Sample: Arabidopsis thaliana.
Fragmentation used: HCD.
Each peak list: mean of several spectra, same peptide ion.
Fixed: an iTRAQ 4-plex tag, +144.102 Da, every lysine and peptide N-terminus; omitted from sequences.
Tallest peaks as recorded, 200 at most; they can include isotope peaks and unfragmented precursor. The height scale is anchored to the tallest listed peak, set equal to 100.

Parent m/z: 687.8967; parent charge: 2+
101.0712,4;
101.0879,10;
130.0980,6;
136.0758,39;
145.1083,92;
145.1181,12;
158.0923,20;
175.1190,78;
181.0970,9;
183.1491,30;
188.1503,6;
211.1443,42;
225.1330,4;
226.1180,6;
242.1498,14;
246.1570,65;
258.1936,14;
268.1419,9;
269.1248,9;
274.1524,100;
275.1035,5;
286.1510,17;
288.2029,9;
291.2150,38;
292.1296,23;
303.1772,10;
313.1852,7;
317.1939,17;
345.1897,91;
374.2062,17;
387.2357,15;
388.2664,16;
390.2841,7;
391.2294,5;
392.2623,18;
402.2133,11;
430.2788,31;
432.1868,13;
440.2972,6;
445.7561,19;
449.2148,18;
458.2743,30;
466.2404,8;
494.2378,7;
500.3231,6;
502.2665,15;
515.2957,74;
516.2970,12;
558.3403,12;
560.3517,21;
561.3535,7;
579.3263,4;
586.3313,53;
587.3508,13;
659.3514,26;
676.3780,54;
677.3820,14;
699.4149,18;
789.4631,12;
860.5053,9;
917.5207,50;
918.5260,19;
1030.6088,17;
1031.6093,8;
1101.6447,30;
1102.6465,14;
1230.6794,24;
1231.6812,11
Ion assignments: 175.1190 -> y1 +R | 303.1772 -> y2 +Q | 466.2404 -> y3 +Y | 579.3263 -> y4 +L | 676.3780 -> y5 +P | 789.4631 -> y6 +L | 860.5053 -> y7 +A | 917.5207 -> y8 +G | 1030.6088 -> y9 +L | 1101.6447 -> y10 +A | 274.1524 -> b1 +E | 345.1897 -> b2 +A | 458.2743 -> b3 +L | 515.2957 -> b4 +G | 586.3313 -> b5 +A | 699.4149 -> b6 +L | 158.0923 -> y1-NH3 | 286.1510 -> y2-NH3 | 449.2148 -> y3-NH3 | 659.3514 -> y5-NH3 | 246.1570 -> a1 | 317.1939 -> a2 | 430.2788 -> a3 | 558.3403 -> a5 | 183.1491 -> int(LP-CO) | 211.1443 -> int(LP) | 242.1498 -> int(ALG) | 292.1296 -> int(YQ) | 313.1852 -> int(ALGA) | 374.2062 -> int(PLY) | 502.2665 -> int(PLYQ) | 101.0712 -> imm(Q) | 136.0758 -> imm(Y) | 145.1083 -> cleaved tag | 516.2970 -> b4 isotope | 677.3820 -> y5 isotope | 918.5260 -> y8 isotope | 1031.6093 -> y9 isotope | 1102.6465 -> y10 isotope
Call: EALGALPLYQR [high, 99%]
Mods: only the fixed ones
Formula: C60[13C]3H103N16[15N]O17
Monoisotopic mass: 1373.7789 Da